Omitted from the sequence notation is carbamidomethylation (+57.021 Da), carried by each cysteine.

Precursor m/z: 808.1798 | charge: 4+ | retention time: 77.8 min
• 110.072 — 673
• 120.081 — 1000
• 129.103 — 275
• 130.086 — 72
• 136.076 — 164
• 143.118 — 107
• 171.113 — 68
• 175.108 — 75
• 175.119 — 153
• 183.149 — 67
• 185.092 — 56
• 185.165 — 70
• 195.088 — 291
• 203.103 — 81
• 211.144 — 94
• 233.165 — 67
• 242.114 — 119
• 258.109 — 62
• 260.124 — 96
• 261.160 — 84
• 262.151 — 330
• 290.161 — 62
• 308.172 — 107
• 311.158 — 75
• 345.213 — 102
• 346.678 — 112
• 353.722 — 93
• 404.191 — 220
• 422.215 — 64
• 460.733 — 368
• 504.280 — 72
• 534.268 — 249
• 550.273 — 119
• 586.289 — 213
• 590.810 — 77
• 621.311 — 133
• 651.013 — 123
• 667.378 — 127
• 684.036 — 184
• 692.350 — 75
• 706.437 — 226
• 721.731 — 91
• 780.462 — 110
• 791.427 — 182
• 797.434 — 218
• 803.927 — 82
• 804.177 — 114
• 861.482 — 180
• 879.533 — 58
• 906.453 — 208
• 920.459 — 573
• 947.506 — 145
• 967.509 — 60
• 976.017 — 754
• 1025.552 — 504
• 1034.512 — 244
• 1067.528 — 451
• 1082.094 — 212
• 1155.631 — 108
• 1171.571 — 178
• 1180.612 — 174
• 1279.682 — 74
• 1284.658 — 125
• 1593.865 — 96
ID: HGINGAAADLFLVGGDKPLVLHQDSSILESR
P(correct): 99%
Other candidates: n/a
Modified residues: none; Formula: C142H229N41O45; Backbone bonds with an ion: 22 of 30; Protein: Regulator of G-protein signaling 12 (RGS12, O14924); Stretches of unproven order: H1-G2, G5-A6, G15-D16, P18-V20, S25-I27, L28-E29
Fragment assignments:
y_1: 175.12
y_2: 262.15
y_4: 504.28
y_7: 791.43
y_8: 906.45
y_9: 1034.51
y_10: 1171.57
y_10^2+: 586.29
y_11: 1284.66
y_14: 1593.87
y_14^2+: 797.43
y_15^2+: 861.48
y_17^2+: 947.51
y_18^2+: 976.02
y_18^3+: 651.01
y_19^2+: 1025.55
y_19^3+: 684.04
y_20^2+: 1082.09
y_20^3+: 721.73
y_21^2+: 1155.63
b_2: 195.09
b_3: 308.17
b_4: 422.22
b_6: 550.27
b_7: 621.31
b_7^2+: 311.16
b_8: 692.35
b_8^2+: 346.68
b_9^2+: 404.19
b_10: 920.46
b_10^2+: 460.73
b_11: 1067.53
b_11^2+: 534.27
b_12: 1180.61
b_12^2+: 590.81
b_13: 1279.68
y_18-17^2+: 967.51
b_3-18: 290.16
prec-17^4+: 803.93
int GI-28: 143.12
int GI: 171.11
int PL-28: 183.15
int PL: 211.14
int LF-28: 233.17
int AAD: 258.11
int LF: 261.16
H immonium: 110.07
F immonium: 120.08
prec-17^4+ 13C: 804.18

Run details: Organism: Homo sapiens. Sample details: material: bladder tissue; method: LC-MS/MS, Q Exactive HF. Protease used: trypsin. Fragmentation by HCD.